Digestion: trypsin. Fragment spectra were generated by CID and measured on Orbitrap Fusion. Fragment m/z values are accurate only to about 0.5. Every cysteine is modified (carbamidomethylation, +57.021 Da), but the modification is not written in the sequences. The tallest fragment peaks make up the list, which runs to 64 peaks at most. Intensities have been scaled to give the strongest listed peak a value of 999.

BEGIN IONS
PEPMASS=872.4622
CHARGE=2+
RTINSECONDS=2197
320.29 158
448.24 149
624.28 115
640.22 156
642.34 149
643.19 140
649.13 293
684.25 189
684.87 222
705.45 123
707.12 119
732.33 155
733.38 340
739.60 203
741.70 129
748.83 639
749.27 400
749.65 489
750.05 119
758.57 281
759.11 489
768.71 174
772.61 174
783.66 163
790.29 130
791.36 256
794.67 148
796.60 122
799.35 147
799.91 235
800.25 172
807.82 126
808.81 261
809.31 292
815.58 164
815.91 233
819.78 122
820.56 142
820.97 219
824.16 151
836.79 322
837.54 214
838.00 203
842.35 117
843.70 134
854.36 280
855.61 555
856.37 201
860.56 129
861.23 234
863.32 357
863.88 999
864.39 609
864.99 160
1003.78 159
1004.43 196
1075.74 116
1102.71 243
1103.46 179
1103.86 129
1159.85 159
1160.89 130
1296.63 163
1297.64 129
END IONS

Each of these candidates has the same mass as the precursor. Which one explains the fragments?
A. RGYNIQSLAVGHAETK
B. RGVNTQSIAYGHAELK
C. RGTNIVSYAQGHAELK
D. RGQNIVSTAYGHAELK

A - RGYNIQSLAVGHAETK. How many b and y ions match? 14 for A, 4 for B, 4 for C and 4 for D.

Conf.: 99%
Identified fragments:
863.88,parent-H2O++
748.83,b_14++
864.39,parent-NH3++
791.36,a_7
1102.71,b_10
1296.63,b_12
732.33,b_6
642.34,y_6
448.24,y_4
794.67,y_15++
1297.64,b_12 isotope
624.28,y_6-H2O